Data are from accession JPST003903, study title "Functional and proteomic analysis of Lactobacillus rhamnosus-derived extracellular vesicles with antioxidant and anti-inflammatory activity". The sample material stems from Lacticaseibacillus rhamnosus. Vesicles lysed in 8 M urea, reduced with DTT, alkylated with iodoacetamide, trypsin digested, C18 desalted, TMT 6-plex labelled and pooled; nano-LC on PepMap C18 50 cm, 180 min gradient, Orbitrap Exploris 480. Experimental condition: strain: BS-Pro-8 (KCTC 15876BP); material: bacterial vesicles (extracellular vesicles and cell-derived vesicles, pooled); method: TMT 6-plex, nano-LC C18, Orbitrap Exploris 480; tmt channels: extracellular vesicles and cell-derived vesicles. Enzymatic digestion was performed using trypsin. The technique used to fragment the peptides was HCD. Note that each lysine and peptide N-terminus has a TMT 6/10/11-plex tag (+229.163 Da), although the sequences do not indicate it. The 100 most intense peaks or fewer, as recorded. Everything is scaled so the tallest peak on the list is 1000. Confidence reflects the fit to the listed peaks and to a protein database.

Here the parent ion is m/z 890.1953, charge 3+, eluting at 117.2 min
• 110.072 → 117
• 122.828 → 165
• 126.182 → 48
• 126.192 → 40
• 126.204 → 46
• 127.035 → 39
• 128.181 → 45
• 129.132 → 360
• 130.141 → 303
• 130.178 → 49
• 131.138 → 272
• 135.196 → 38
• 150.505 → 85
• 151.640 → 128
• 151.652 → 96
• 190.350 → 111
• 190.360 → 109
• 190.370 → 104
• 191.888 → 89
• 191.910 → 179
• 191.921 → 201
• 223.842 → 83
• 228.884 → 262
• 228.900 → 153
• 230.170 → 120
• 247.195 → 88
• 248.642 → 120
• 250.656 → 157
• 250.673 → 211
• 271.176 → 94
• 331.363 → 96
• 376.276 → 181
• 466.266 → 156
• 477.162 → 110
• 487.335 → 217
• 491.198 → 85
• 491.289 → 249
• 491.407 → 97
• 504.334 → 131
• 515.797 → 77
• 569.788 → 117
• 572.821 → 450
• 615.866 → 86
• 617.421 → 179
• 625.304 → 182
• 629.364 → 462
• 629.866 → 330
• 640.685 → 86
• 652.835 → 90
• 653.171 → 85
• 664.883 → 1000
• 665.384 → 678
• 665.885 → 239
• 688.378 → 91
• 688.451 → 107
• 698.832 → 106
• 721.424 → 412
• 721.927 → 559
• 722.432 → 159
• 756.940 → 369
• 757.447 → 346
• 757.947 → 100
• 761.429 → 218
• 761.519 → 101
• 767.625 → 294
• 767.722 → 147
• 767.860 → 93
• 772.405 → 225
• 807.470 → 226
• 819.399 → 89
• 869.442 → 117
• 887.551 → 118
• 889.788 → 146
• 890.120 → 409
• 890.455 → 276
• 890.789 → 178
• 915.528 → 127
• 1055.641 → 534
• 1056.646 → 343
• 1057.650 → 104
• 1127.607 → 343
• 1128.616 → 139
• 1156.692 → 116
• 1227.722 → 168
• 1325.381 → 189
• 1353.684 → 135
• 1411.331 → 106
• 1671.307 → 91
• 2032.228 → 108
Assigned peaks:
376.276	y1 +K
504.334	y2 +Q
617.421	y3 +L
688.451	y4 +A
887.551	y6 +AQ
1055.641	y8 +PA
1156.692	y9 +T
1227.722	y10 +A
466.266	b4 2+
515.797	b5 2+ +V
572.821	b6 2+ +N
629.364	b7 2+ +L
664.883	b8 2+ +A
721.424	b9 2+ +I
756.940	b10 2+ +A
807.470	b11 2+ +T
1127.607	b6-NH3
230.170	tag ion
129.132	tag reporter
130.141	tag reporter
131.138	tag reporter
629.866	b7 2+ M+1
665.384	b8 2+ M+1
665.885	b8 2+ M+2
721.927	b9 2+ M+1
722.432	b9 2+ M+2
757.447	b10 2+ M+1
757.947	b10 2+ M+2
1056.646	y8 M+1
1057.650	y8 M+2
1128.616	b6-NH3 M+1
First choice: DKNDVNLAIATPAAQALQK
Estimated confidence: 0.99
Modifications: only the fixed ones
Calculated monoisotopic mass: 2667.5528 Da
Error: +4.2 ppm
Intensity explained: 54%
Bonds covered: 13 of 18
Observed mass: 2667.564 Da
Stretches of unproven order: D1-D4, P12-A13, A14-Q15